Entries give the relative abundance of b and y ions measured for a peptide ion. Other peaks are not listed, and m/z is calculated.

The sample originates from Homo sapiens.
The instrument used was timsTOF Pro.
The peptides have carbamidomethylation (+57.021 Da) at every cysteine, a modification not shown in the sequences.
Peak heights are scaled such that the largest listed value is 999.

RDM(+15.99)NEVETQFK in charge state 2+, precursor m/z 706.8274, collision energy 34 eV
(523.29 | 769) y4;(761.32 | 861) b6;(880.44 | 471) y7;(991.41 | 436) b8;(1119.47 | 999) b9;(1266.54 | 436) b10

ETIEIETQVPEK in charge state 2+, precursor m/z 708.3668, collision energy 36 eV
(231.10 | 190) b2;(276.16 | 138) y2;(344.18 | 134) b3;(373.21 | 696) y3;(472.28 | 348) y4;(473.22 | 327) b4
(586.31 | 314) b5;(600.34 | 166) y5;(701.38 | 376) y6;(715.35 | 151) b6;(816.40 | 199) b7;(830.43 | 549) y7
(943.51 | 999) y8;(944.46 | 177) b8;(1043.53 | 292) b9;(1072.55 | 216) y9;(1140.58 | 58) b10;(1185.64 | 268) y10

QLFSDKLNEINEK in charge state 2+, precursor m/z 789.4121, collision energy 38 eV
(389.22 | 781) b3;(390.20 | 878) y3;(476.25 | 527) b4;(503.28 | 999) y4;(591.28 | 327) b5;(632.32 | 127) y5
(719.37 | 605) b6;(746.37 | 303) y6;(859.45 | 327) y7;(987.55 | 297) y8;(1188.63 | 533) b10;(1189.61 | 315) y10
(1336.67 | 351) y11

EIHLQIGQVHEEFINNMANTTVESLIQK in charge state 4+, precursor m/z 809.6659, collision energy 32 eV
(509.79 | 698) b9++;(578.32 | 764) b10++;(588.37 | 433) y5;(707.36 | 683) b12++;(717.41 | 646) y6;(734.42 | 573) b6
(780.89 | 654) b13++;(781.90 | 691) y14++;(816.48 | 713) y7;(837.44 | 705) b14++;(894.46 | 999) b15++;(917.53 | 521) y8
(919.50 | 154) b8;(951.48 | 940) b16++;(976.49 | 691) y17++;(1017.00 | 624) b17++;(1018.57 | 448) b9;(1018.58 | 73) y9
(1052.52 | 646) b18++;(1132.62 | 580) y10;(1160.06 | 507) b20++;(1203.66 | 330) y11

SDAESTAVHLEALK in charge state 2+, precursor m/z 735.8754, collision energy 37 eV
(203.07 | 62) b2;(260.20 | 779) y2;(403.15 | 999) b4;(573.36 | 310) y5;(591.23 | 317) b6;(710.42 | 696) y6
(809.49 | 627) y7;(880.53 | 344) y8;(981.57 | 682) y9;(1011.47 | 723) b10;(1068.60 | 331) y10;(1140.52 | 62) b11
(1324.64 | 510) b13

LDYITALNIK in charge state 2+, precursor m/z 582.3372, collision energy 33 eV
(260.20 | 191) y2;(374.24 | 131) y3;(392.18 | 279) b3;(487.32 | 176) y4;(558.36 | 118) y5;(659.41 | 999) y6
(677.35 | 142) b6;(772.49 | 290) y7;(790.43 | 89) b7;(904.48 | 86) b8;(935.56 | 284) y8;(1017.56 | 95) b9
(1050.58 | 93) y9

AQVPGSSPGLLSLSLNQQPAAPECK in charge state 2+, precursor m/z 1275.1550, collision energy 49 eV
(307.14 | 687) y2;(436.19 | 999) y3;(533.24 | 853) y4;(604.28 | 822) y5;(627.31 | 593) b7;(772.37 | 770) y7
(781.38 | 770) b9;(1028.48 | 593) y9;(1207.67 | 999) b13;(1255.61 | 853) y11

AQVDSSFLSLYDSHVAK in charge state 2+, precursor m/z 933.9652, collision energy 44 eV
(414.20 | 556) b4;(501.23 | 240) b5;(588.26 | 999) b6;(656.34 | 714) y6;(735.33 | 83) b7;(819.40 | 533) y7
(848.41 | 330) b8;(932.48 | 518) y8;(935.45 | 466) b9;(1019.52 | 338) y9;(1048.53 | 443) b10;(1132.60 | 368) y10